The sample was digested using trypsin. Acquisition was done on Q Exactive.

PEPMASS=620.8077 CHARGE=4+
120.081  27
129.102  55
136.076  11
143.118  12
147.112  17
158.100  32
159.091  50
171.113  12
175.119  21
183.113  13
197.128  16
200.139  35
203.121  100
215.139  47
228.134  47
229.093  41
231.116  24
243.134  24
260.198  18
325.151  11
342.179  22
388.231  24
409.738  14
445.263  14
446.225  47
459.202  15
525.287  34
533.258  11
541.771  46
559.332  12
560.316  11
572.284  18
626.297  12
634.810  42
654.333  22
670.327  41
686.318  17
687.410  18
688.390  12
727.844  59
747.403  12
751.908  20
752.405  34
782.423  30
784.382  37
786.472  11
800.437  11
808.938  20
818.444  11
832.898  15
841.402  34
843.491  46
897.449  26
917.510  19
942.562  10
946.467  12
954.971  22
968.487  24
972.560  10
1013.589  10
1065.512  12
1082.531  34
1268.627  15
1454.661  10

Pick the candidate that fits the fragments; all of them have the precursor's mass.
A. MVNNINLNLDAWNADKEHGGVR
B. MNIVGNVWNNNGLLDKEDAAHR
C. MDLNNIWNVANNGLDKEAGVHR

MVNNINLNLDAWNADKEHGGVR, option A.

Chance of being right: 99%
Fragment assignments: 203.121 a2; 727.844 y13 2+; 159.091 Imm-W; 228.134 int(NI); 541.771 y10 2+; 634.810 y11 2+; 229.093 int(NN); 670.327 y12 2+; 784.382 y14 2+; 200.139 int(NI-CO); 525.287 y5; 1082.531 y10; 841.402 y15 2+; 782.423 y7; 897.449 y8; 231.116 b2; 388.231 y4; 968.487 y9; 342.179 int(NNI); 954.971 y17 2+; 654.333 y6; 175.119 y1; 572.284 b5; 686.318 b6; 459.202 b4; 832.898 y15-NH3 2+; 1268.627 y11; 1065.512 y10-NH3; 626.297 y11-NH3 2+; 946.467 y17-NH3 2+; 533.258 y10-NH3 2+; 1454.661 y13